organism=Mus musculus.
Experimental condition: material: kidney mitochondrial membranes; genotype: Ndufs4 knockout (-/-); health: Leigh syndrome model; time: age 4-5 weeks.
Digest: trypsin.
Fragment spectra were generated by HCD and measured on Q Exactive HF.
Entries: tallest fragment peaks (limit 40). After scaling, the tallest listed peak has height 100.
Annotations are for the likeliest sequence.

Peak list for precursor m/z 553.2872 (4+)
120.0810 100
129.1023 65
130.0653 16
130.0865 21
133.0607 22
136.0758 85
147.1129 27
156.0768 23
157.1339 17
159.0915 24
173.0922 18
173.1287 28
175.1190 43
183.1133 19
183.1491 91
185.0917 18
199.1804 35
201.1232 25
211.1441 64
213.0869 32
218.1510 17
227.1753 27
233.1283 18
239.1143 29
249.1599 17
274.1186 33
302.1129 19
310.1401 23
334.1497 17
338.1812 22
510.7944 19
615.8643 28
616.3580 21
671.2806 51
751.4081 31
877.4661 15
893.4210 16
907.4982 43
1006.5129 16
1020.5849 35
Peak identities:
* 175.1190 = y1 +R
* 751.4081 = y6
* 907.4982 = y8 +GV
* 1020.5849 = y9 +L
* 510.7944 = y9(2+)
* 615.8643 = y11(2+) +PI
* 239.1143 = b2 +TH
* 338.1812 = b3 +V
* 671.2806 = b6 +EM[+15.9949]G
* 310.1401 = internal-PPD
* 120.0810 = imm F
Putative IDs:
- THVEM[+15.9949]GPPDPILGVTEAFKR, 90%
Modifications: oxidation on M5
Formula: C98H156N26O30S
Precursor mass error: -0.2 ppm
Intensity explained: 33%
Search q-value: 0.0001
From protein: Aspartate aminotransferase, mitochondrial (Got2, P05202)
Protein positions: 34-53
Taxon: Mus musculus
Measured neutral mass: 2209.120 Da
Cleavage: one end was not made by the enzyme
Stretches of unproven order: T1-H2, E4-G6, P7-D9, P10-I11, G13-V14, T15-K19